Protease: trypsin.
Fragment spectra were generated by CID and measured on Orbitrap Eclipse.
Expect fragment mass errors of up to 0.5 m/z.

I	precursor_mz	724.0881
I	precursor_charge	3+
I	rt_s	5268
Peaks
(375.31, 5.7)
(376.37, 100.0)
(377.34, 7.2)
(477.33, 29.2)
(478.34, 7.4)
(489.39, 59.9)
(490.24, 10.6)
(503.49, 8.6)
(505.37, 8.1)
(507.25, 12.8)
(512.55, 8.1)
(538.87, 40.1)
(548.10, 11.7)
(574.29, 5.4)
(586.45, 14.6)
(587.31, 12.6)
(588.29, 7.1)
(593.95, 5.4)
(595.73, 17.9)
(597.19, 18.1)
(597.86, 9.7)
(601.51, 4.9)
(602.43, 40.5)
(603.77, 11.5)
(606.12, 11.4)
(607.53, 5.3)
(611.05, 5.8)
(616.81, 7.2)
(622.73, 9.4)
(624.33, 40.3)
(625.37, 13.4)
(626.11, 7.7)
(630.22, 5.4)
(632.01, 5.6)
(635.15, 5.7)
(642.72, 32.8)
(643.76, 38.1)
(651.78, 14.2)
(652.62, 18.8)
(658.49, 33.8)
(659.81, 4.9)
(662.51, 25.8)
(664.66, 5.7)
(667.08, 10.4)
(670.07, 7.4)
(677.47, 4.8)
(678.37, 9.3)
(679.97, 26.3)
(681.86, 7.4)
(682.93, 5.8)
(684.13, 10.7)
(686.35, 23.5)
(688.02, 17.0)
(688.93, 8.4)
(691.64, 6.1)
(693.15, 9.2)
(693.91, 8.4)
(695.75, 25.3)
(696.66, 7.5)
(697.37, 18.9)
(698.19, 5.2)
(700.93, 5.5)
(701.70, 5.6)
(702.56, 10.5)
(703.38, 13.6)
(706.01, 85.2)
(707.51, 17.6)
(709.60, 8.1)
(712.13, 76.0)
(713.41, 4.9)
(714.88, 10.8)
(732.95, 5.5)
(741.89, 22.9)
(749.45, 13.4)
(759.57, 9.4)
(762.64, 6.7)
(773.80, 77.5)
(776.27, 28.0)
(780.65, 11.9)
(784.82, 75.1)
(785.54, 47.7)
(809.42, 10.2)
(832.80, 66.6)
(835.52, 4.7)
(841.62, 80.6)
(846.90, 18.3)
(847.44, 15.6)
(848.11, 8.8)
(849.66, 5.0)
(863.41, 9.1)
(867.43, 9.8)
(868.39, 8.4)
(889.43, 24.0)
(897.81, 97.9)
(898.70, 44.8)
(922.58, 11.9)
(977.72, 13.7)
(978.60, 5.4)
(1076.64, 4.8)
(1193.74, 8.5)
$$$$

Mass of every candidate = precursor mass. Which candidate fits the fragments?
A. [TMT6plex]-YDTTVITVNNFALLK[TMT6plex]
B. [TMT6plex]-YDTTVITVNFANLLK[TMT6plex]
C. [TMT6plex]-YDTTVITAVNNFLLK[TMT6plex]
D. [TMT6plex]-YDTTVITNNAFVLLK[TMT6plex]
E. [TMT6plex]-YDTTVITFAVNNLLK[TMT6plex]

Candidate C.

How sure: very strong
Assignments: 376.37 is y1; 897.81 is b14(2+); 841.62 is b13(2+); 784.82 is b12(2+); 489.39 is y2; 602.43 is y3; 538.87 is y7(2+); 977.72 is y6; 749.45 is y4; 922.58 is b6; 548.10 is b8(2+); 702.56 is b11-H2O(2+); 809.42 is b5; 863.41 is y5; 503.49 is b7-H2O(2+); 1193.74 is b9; 512.55 is b7(2+); 377.34 is y1 13C; 375.31 is y4(2+); 574.29 is y8(2+); 978.60 is y6 13C